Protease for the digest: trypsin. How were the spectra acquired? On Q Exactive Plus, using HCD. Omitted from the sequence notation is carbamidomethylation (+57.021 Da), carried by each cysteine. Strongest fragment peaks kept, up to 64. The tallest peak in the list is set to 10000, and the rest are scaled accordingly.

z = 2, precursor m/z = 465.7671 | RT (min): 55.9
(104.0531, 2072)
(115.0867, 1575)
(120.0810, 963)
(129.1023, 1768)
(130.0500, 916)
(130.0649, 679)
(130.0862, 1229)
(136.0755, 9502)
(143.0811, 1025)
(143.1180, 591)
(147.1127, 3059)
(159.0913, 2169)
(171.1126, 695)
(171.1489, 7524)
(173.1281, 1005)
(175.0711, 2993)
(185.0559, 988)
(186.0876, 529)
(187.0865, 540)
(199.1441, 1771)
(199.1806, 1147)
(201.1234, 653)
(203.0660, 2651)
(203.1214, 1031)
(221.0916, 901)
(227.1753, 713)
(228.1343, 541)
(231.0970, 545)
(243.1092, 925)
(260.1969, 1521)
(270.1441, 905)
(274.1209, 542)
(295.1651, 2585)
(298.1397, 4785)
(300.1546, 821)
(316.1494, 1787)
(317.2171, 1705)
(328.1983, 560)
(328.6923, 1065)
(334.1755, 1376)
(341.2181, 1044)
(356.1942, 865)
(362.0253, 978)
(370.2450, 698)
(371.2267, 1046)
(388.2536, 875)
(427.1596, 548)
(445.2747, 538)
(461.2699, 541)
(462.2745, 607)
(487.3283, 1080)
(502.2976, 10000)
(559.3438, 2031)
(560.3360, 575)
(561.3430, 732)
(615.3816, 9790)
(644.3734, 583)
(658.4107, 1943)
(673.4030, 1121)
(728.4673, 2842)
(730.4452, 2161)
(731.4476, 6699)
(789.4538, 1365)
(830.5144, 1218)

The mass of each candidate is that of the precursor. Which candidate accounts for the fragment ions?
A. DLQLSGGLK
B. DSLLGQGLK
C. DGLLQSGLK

Option B: DSLLGQGLK. Looking at matched b and y ions, we get 4 for A, 9 for B and 3 for C.

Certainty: 0.99
Fragment ions: 129.1023 y1-H2O+ | 130.0862 y1-NH3+ | 147.1127 y1+ | 175.0711 a2+ | 185.0559 b2-H2O+ | 203.0660 b2+ | 243.1092 int. GQG | 260.1969 y2+ | 298.1397 b3-H2O+ | 316.1494 b3+ | 317.2171 y3+ | 356.1942 int. LGQG | 371.2267 int. SLLG | 445.2747 y4+ | 502.2976 y5+ | 615.3816 y6+ | 728.4673 y7+